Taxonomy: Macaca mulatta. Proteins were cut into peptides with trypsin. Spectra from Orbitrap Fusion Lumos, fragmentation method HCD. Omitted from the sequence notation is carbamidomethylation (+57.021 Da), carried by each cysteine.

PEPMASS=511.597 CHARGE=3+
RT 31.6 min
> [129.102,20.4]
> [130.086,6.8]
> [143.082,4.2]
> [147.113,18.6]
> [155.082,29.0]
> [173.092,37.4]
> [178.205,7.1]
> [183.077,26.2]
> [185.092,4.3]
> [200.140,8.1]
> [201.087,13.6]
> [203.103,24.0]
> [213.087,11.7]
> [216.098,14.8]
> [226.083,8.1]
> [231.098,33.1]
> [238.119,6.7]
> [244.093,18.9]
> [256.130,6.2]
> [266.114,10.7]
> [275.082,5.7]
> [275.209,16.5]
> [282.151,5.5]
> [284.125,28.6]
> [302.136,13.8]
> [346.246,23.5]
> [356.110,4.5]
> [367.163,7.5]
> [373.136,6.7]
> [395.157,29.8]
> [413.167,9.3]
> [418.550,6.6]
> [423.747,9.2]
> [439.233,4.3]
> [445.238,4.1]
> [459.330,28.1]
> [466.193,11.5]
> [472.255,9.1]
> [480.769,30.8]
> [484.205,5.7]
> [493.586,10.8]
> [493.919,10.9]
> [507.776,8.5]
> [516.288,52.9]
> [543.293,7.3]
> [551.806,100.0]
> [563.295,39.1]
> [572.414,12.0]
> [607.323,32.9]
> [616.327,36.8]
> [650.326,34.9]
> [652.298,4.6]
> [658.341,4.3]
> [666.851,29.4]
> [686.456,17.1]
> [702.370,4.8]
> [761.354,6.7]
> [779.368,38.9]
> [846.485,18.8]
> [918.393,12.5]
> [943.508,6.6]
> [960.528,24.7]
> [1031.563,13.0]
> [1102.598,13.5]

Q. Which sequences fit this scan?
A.
#1 EATEAANCNLLAKK | 0.99

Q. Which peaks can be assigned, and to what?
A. 147.113 [y1] | 275.209 [y2] | 346.246 [y3] | 459.330 [y4] | 572.414 [y5] | 686.456 [y6] | 846.485 [y7] | 423.747 [y7++] | 960.528 [y8] | 480.769 [y8++] | 1031.563 [y9] | 516.288 [y9++] | 1102.598 [y10] | 551.806 [y10++] | 616.327 [y11++] | 666.851 [y12++] | 702.370 [y13++] | 201.087 [b2] | 302.136 [b3] | 129.102 [y1-H2O] | 130.086 [y1-NH3] | 943.508 [y8-NH3] | 472.255 [y8-NH3++] | 507.776 [y9-NH3++] | 543.293 [y10-NH3++] | 607.323 [y11-H2O++] | 658.341 [y12-NH3++] | 183.077 [b2-H2O] | 284.125 [b3-H2O] | 413.167 [b4-H2O] | 484.205 [b5-H2O] | 173.092 [a2] | 143.082 [int(AA)] | 200.140 [int(AK)] | 203.103 [int(TE-CO)] | 213.087 [int(TE-H2O)] | 231.098 [int(TE)] | 275.082 [int(NC)]

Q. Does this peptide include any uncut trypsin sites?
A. 1, located after K13.

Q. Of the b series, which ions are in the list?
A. b2 and b3.

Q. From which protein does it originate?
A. Alpha-2-HS-glycoprotein (EGK_11811, G7MJ30), residues 213 to 226; it is shared, with other genes numbering 1.